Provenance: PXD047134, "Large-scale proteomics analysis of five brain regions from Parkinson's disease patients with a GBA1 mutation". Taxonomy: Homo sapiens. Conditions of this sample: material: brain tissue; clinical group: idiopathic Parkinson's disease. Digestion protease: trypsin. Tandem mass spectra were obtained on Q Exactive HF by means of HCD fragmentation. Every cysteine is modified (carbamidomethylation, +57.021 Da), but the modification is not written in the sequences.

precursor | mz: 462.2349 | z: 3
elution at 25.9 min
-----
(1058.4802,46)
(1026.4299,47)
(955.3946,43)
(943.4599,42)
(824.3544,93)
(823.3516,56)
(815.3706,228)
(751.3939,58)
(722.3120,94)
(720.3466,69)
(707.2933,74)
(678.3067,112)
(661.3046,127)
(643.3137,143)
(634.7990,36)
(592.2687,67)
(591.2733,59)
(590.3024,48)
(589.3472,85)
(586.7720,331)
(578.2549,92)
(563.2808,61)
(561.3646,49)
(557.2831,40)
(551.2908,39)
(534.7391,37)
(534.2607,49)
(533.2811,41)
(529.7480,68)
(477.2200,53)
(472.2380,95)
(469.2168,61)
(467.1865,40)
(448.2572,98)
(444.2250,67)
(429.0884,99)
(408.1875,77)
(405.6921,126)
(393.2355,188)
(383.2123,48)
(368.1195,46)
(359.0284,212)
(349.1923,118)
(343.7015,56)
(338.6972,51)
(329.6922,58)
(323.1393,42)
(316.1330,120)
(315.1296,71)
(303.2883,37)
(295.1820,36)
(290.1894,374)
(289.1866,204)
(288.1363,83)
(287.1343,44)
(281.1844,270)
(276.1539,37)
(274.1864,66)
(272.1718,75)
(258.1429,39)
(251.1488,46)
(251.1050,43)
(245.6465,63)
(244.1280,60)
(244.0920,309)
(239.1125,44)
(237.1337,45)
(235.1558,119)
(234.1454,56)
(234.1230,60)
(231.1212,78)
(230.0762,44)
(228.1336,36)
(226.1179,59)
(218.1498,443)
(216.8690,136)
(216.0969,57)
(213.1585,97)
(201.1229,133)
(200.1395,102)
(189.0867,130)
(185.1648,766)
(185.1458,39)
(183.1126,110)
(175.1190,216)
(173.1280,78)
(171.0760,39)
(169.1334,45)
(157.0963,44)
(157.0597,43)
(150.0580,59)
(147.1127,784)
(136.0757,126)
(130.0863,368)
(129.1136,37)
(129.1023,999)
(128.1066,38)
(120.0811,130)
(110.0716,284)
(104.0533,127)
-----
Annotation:
y1 +K	147.1127
y2 +A	218.1498
y3 +M	349.1923
y4 +V	448.2572
y5 +D	563.2808
y6 +D	678.3067
y7 +H	815.3706
y7²⁺	408.1875
y8 +K	943.4599
y8²⁺	472.2380
y9 +D	1058.4802
y9²⁺	529.7480
y10²⁺ +N	586.7720
y11²⁺ +I	643.3137
b2 +VI	213.1585
b8²⁺	469.2168
y1-H2O	129.1023
y1-NH3	130.0863
y2-H2O	200.1395
y2-NH3	201.1229
y10-NH3²⁺	578.2549
y11-NH3²⁺	634.7990
a2	185.1648
internal HDD	368.1195
internal HDDV	467.1865
immonium M	104.0533
immonium H	110.0716
Rank 1: VINDKHDDVMAK
P(correct): 99%
Modifications: none; Elemental formula: C58H97N17O20S; Monoisotopic mass: 1383.6816 Da; Explained intensity: 49%; Bond coverage: 11 of 11; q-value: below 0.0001; Precursor neutral mass: 1383.683 Da; Residues the ladder does not order: none